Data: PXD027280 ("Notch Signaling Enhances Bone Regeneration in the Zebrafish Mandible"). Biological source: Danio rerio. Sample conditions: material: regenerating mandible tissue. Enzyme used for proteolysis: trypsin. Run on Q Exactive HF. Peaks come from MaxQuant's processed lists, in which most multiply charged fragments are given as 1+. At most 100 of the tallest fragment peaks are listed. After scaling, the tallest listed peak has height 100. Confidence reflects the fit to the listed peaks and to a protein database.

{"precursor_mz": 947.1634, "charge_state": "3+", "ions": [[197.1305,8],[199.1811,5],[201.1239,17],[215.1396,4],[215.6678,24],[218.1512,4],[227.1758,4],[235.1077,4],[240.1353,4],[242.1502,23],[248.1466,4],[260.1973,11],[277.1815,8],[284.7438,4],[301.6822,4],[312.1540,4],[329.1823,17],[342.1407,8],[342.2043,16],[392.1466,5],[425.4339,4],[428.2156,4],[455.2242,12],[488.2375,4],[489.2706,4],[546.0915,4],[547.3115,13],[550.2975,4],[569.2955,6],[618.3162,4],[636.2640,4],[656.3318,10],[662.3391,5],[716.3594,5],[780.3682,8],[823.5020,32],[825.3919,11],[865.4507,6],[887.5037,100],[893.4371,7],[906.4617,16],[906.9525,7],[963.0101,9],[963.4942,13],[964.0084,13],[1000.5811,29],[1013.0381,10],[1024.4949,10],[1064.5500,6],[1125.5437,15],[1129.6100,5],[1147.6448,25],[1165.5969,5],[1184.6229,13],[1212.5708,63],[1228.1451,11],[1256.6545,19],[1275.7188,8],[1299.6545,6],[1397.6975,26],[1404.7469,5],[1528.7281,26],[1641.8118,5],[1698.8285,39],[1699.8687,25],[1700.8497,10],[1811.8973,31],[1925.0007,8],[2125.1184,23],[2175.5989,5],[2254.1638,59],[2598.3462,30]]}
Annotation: y11 (1212.5708), y20 (2254.1638), y15 (1698.8285), y16 (1811.8973), y24 (2598.3462), y13 (1528.7281), y12 (1397.6975), y19 (2125.1184), b3 (242.1502), LS internal (201.1239), b4 (329.1823), y16^2+ (906.4617), y10 (1125.5437), y5 (547.3115), b6-18 (455.2242), y2 (260.1973), y7 (825.3919), y9 (1024.4949), y17^2+ (963.0101), y17 (1925.0007), y24^2+ (1299.6545), y14 (1641.8118), y6 (662.3391), IL-28 internal (199.1811), IL internal (227.1758)
Best match: GALSGSLETVILGLMK(+57.02)STAQYDASEIK
Estimated confidence: 0.90
Competing matches: none close
PTMs: carbamidomethylation on K16
Molecular formula: C123H207N31O43S
Calculated monoisotopic mass: 2838.4685 Da
Precursor mass error: -0.0 ppm
Share of listed intensity explained: 48%
Cleavages seen: 17 of 26
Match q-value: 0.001
Source protein: Annexin (anxa2a, Q804G9)
Protein's organism: Danio rerio
Measured neutral mass: 2838.468 Da
Order not shown by the fragments: G1-L3, G5-L7, T9-V10, A19-Q20, A23-E25, I26-K27